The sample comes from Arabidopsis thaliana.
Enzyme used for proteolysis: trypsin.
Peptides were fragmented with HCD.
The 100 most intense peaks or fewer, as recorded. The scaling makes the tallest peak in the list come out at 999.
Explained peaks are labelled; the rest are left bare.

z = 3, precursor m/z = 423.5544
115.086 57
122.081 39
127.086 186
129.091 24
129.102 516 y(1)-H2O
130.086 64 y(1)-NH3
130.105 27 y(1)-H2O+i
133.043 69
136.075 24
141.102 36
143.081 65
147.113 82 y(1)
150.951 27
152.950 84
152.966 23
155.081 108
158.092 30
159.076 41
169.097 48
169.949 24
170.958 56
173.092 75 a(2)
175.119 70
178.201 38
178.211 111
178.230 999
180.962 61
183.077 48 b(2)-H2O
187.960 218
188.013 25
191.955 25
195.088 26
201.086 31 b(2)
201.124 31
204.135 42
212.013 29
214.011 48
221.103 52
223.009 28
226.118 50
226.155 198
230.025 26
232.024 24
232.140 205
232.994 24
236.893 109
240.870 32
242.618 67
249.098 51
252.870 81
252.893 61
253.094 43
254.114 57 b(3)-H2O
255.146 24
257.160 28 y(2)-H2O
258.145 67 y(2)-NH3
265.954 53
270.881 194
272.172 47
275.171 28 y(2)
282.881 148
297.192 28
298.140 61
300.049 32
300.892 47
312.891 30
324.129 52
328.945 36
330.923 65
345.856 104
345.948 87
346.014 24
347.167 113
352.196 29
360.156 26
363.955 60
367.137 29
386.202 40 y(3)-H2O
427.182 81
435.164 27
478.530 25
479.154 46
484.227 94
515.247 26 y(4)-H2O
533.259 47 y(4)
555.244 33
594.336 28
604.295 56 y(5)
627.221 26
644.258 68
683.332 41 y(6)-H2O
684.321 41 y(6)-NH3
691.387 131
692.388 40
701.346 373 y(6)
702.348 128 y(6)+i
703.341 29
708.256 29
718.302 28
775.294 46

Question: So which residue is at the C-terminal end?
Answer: Lysine, written K.

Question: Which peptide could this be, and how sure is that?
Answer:
1. EAAAPKPAEEQK | near certain

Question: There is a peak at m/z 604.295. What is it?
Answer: The ion observed at m/z 604.295 is y(5). It represents the last 5 residues (AEEQK), charge 1+.

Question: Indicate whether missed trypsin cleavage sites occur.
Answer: There are none.

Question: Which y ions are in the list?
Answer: y1, y2, y4, y5 and y6.

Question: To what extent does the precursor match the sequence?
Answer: The calculated m/z equals 423.5542; accordingly, the error equals +0.4 ppm.